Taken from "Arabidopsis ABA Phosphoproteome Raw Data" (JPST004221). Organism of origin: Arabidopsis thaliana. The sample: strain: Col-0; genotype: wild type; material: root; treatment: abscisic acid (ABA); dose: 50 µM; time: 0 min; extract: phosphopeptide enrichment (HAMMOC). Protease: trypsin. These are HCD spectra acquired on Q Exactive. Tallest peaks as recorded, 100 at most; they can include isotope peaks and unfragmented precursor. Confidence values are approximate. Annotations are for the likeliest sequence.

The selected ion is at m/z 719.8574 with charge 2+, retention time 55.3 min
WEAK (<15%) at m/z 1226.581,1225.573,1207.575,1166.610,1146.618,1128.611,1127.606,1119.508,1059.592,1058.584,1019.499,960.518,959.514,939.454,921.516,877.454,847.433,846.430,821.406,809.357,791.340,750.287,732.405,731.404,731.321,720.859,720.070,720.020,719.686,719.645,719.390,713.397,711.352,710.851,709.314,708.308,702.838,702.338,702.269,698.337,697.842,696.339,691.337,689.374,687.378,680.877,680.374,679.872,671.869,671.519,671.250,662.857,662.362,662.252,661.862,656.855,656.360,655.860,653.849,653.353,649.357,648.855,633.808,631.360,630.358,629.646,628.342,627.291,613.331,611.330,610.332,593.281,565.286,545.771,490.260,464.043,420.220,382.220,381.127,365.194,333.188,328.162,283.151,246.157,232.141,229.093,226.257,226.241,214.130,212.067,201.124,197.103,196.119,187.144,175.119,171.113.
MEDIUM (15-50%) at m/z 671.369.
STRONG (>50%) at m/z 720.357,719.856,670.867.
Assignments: y1 +R at 175.119; y2 +A at 246.157; y3 +S at 333.188; y4 +S at 420.220; y6 +PL at 630.358; y7 +T at 731.404; y8 +D at 846.430; y9 +L at 959.514; y10 +V at 1058.584; y11 +S(ph) at 1225.573; b2 +GR at 214.130; b3 +S(ph) at 381.127; b5 +VL at 593.281; b6 +D at 708.308; b7 +T at 809.357; b9 +PL at 1019.499; y6-17 at 613.331; y7-18 at 713.397; y11-98 at 1127.606; y11-18 at 1207.575; b2-18 at 196.119; b2-17 at 197.103; b3-98 at 283.151; b4-98 at 382.220; b6-98 at 610.332; b7-18 at 791.340; b9-98 at 921.516; b12-98 at 1166.610; a5 at 565.286; prec-98^2 at 670.867; prec-18^2 at 710.851; prec^2 at 719.856; internal LS at 201.124; b6-98 iso1 at 611.330; y6 iso1 at 631.360; prec-98^2 iso1 at 671.369; prec-98^2 iso2 at 671.869; b6 iso1 at 709.314; prec-18^2 iso1 at 711.352; prec^2 iso1 at 720.357; prec^2 iso2 at 720.859; y7 iso1 at 732.405; y8 iso1 at 847.433; y9 iso1 at 960.518; y10 iso1 at 1059.592; y11-98 iso1 at 1128.611; y11 iso1 at 1226.581
First choice: GRS(ph)VLDTPLSSAR
Reliability: 99%
Calculated monoisotopic mass: 1437.6977 Da
Explained intensity: 87%
Protein match: Alkaline/neutral invertase CINV1 (CINV1, Q9LQF2)
Observed mass: 1437.700 Da